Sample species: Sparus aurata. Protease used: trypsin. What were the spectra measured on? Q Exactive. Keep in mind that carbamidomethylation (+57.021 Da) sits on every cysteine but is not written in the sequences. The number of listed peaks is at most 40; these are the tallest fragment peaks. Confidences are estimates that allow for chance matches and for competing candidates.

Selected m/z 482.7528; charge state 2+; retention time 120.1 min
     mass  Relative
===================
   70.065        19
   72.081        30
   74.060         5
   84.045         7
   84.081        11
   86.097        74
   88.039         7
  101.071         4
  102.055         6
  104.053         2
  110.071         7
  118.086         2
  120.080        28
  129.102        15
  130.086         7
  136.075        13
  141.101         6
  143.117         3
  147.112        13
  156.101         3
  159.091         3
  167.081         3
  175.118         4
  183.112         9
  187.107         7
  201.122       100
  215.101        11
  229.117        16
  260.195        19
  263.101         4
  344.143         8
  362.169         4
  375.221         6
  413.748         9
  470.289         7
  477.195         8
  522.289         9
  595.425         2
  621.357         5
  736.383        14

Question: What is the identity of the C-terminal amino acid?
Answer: Lysine (K)

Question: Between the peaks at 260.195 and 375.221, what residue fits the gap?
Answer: Difference 115.026, in line with aspartate (D) (residue mass 115.027).

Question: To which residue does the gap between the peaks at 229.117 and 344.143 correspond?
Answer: The gap equals 115.026 and corresponds to aspartate (D), which has a residue mass of 115.027.

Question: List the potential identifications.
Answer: DLDVFDLK (prob. 0.99)

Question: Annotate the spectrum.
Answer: [(147.112, "y1"), (260.195, "y2"), (375.221, "y3"), (522.289, "y4"), (621.357, "y5"), (736.383, "y6"), (229.117, "b2"), (344.143, "b3"), (129.102, "y1-18"), (130.086, "y1-17"), (88.039, "a1"), (201.122, "a2"), (187.107, "internal DV-28"), (215.101, "internal DV"), (263.101, "internal FD"), (362.169, "internal DVF"), (477.195, "internal DVFD"), (72.081, "Imm-V"), (84.081, "Imm-K-17"), (86.097, "Imm-L/I"), (120.080, "Imm-F")]

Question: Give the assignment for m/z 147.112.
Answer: The peak at m/z 147.112 belongs to y1, i.e. the last residue (K), charge 1+.

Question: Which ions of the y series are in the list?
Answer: y1, y2, y3, y4, y5 and y6.